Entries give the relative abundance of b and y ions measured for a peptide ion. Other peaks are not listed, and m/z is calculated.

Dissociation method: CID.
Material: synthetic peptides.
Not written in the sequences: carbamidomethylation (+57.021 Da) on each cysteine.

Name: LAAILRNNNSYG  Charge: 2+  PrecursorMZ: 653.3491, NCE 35
185.128 33 b2
239.103 229 y2
256.166 180 b3
326.135 147 y3
369.250 295 b4
376.742 49 b7++
433.764 33 b8++
440.178 115 y4
469.228 246 y8++
482.334 279 b5
490.785 115 b9++
525.770 786 y9++
534.301 639 b10++
554.221 213 y5
561.289 295 y10++
596.807 295 y11++
615.833 999 b11++
638.435 540 b6
668.263 131 y6
752.478 164 b7
824.365 557 y7
866.521 246 b8
937.449 655 y8
980.564 377 b9
1050.533 246 y9
1067.596 737 b10
1121.570 131 y10
1192.607 33 y11

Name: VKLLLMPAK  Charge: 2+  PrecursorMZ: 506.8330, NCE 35
228.171 170 b2
315.203 120 y3
341.255 110 b3
433.780 10 b8++
446.243 160 y4
454.339 70 b4
457.299 240 y8++
559.327 180 y5
567.423 90 b5
672.411 330 y6
698.463 80 b6
785.495 999 y7
866.553 40 b8

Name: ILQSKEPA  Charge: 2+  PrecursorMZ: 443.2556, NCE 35
187.108 210 y2
227.175 470 b2
316.150 20 y3
330.172 360 y6++
350.205 60 b6++
355.234 210 b3
386.714 130 y7++
398.732 130 b7++
531.277 440 y5
570.361 60 b5
659.336 999 y6
699.404 280 b6
772.420 50 y7

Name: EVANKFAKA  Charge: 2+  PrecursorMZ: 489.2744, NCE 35
218.150 156 y2
229.118 156 b2
289.187 94 y3
300.155 31 b3
339.700 62 y6++
375.219 219 y7++
380.703 62 b7++
414.198 31 b4
424.753 343 y8++
436.255 312 y4
444.751 999 b8++
542.293 31 b5
564.350 156 y5
678.393 125 y6
689.362 62 b6
749.430 624 y7
760.399 219 b7

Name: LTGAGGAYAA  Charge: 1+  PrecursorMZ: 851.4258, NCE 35
457.241 37 b6
509.235 92 y6
528.278 204 b7
580.273 19 y7
637.294 278 y8
691.341 777 b8
738.342 37 y9
762.378 999 b9

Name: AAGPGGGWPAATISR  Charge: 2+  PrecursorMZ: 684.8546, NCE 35
262.151 40 y2
354.177 30 b5
358.208 10 y7++
375.235 60 y3
411.199 60 b6
451.248 30 y8++
468.220 50 b7
476.283 130 y4
536.780 20 y11++
547.320 60 y5
585.307 579 y12++
613.817 999 y13++
618.357 110 y6
649.336 150 y14++
654.299 450 b8
715.410 789 y7
751.352 40 b9
822.389 40 b10
893.426 70 b11
901.489 120 y8
958.510 130 y9
994.474 30 b12
1015.532 90 y10
1072.553 50 y11
1107.558 30 b13
1194.590 30 b14

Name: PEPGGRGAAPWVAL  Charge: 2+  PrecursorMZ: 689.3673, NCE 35
227.103 90 b2
397.201 10 b9++
445.728 240 b10++
499.283 20 y10++
538.767 150 b11++
576.320 999 y12++
585.340 250 y5
588.301 799 b12++
594.299 30 b6
623.820 809 b13++
640.841 20 y13++
651.321 30 b7
656.377 120 y6
722.358 70 b8
793.395 390 b9
890.448 10 b10
1076.527 40 b11
1151.632 330 y12
1175.596 30 b12

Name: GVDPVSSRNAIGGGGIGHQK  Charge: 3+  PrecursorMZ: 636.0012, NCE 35
272.124 70 b3
275.171 28 y2
348.693 42 y7++
369.177 28 b4
377.204 56 y8++
399.709 14 b8++
405.714 141 y9++
412.230 14 y3
456.730 28 b9++
462.257 70 y10++
468.245 28 b5
469.252 99 y4
492.249 84 b10++
497.775 28 y11++
548.791 197 b11++
554.797 14 y12++
555.277 42 b6
577.302 28 b12++
582.336 42 y5
605.812 56 b13++
662.834 14 b15++
676.363 113 y14++
696.379 56 y7
719.376 14 b16++
719.879 183 y15++
753.400 99 y8
769.413 113 y16++
798.410 28 b8
810.422 535 y9
816.416 127 b18++
817.940 999 y17++
875.453 577 y18++
880.445 56 b19++
923.506 56 y10
924.987 28 y19++
983.490 42 b10
1096.575 42 b11
1153.596 14 b12

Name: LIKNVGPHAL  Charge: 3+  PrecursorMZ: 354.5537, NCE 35
132.102 10 y1
170.603 20 y3++
203.139 20 y2
219.129 20 y4++
227.175 130 b2
235.160 30 b4++
247.640 60 y5++
284.694 50 b5++
297.174 60 y6++
313.205 120 b6++
340.198 70 y3
418.243 999 y8++
430.261 40 b8++
437.251 370 y4
465.780 130 b9++
469.313 20 b4
474.785 480 y9++
494.272 180 y5
568.382 10 b5
707.383 20 y7

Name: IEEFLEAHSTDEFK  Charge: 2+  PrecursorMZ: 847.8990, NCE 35
243.134 40 b2
294.181 170 y2
372.177 140 b3
423.224 140 y3
467.717 10 y8++
485.237 20 b8++
519.245 150 b4
532.238 10 y9++
538.251 80 y4
588.780 50 y10++
632.329 80 b5
636.791 10 b11++
639.298 140 y5
662.314 320 y11++
701.312 60 b12++
726.330 609 y6
726.836 659 y12++
761.372 110 b6
774.846 10 b13++
791.357 210 y13++
832.409 110 b7
863.389 709 y7
934.427 919 y8
969.468 370 b8
1056.500 130 b9
1063.469 999 y9
1157.547 60 b10
1176.553 509 y10
1272.574 500 b11
1323.622 230 y11
1401.617 559 b12
1452.664 170 y12
1548.685 250 b13

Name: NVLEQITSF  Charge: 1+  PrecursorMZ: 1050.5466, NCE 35
327.203 50 b3
354.166 10 y3
456.245 80 b4
584.304 240 b5
595.309 90 y5
697.388 999 b6
724.351 60 y6
798.436 609 b7
837.435 110 y7
885.468 909 b8
936.504 20 y8

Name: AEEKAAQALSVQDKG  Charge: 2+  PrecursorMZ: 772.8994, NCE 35
319.161 90 y3
330.130 50 b3
373.706 10 y7++
400.201 30 b8++
447.220 150 y4
458.225 90 b4
529.262 230 b5
544.291 10 y11++
546.288 180 y5
600.299 220 b6
608.338 280 y12++
613.822 20 b12++
633.320 769 y6
671.336 70 b13++
672.859 999 y13++
728.357 280 b7
735.383 90 b14++
737.381 50 y14++
746.404 380 y7
799.394 210 b8
817.441 450 y8
912.479 599 b9
945.500 310 y9
999.511 180 b10
1016.537 679 y10
1087.574 709 y11
1098.579 300 b11
1215.669 60 y12
1226.638 190 b12
1341.664 300 b13
1344.712 30 y13

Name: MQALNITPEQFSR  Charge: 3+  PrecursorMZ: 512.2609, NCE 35
175.119 25 y1
260.106 63 b2
382.190 872 y6++
409.219 51 y3
432.714 215 y7++
444.228 25 b4
489.256 25 y8++
537.278 76 y4
558.270 76 b5
638.338 38 y11++
666.321 51 y5
671.354 405 b6
763.373 999 y6
772.402 291 b7
864.421 25 y7

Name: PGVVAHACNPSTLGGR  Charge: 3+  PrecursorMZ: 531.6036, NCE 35
155.081 58 b2
175.119 77 y1
201.627 38 y4++
232.140 77 y2
254.150 173 b3
281.161 192 b6++
289.162 346 y3
316.679 115 b7++
344.193 500 y7++
353.218 115 b4
396.695 211 b8++
401.214 77 y8++
402.246 384 y4
424.255 115 b5
453.716 557 b9++
481.230 173 y9++
502.243 211 b10++
503.294 884 y5
516.748 384 y10++
545.759 173 b11++
561.314 192 b6
585.278 211 y11++
590.326 365 y6
596.282 96 b12++
620.796 346 y12++
632.352 135 b7
652.824 211 b13++
670.330 672 y13++
681.335 77 b14++
687.378 999 y7
709.846 38 b15++
719.865 327 y14++
748.375 999 y15++
792.382 115 b8
801.421 230 y8
906.425 327 b9
961.452 77 y9
1032.489 96 y10